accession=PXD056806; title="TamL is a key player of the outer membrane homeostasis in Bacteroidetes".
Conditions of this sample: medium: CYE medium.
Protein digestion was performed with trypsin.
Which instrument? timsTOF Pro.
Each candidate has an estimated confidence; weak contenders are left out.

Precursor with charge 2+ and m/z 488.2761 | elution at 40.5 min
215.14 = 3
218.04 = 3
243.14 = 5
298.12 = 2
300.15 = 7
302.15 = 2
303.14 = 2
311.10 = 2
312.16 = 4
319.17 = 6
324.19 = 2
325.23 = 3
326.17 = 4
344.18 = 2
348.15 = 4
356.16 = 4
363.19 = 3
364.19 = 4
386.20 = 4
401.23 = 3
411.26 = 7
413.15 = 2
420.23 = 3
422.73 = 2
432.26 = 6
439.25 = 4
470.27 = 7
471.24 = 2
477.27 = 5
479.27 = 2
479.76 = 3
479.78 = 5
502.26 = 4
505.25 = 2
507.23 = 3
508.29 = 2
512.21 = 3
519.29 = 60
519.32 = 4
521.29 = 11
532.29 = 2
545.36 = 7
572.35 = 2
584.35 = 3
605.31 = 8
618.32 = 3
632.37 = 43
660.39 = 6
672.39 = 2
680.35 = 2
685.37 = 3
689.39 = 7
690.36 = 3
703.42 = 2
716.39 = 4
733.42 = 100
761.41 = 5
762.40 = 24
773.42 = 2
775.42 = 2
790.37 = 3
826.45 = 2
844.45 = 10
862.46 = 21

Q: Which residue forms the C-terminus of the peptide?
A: Arginine (R)

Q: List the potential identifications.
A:
#1 IETISLSGR [very strong]

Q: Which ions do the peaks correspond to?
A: 733.42 (y7); 519.29 (y5); 632.37 (y6); 862.46 (y8); 844.45 (y8-H2O); 319.17 (y3); 432.26 (y4); 243.14 (b2); 439.25 (b4-H2O); 502.26 (y5-NH3); 716.39 (y7-NH3); 326.17 (b3-H2O); 215.14 (a2); 479.76 (p-NH3^2); 344.18 (b3); 422.73 (y8-H2O^2); 479.27 (p-H2O^2)

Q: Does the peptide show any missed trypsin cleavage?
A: The peptide contains none.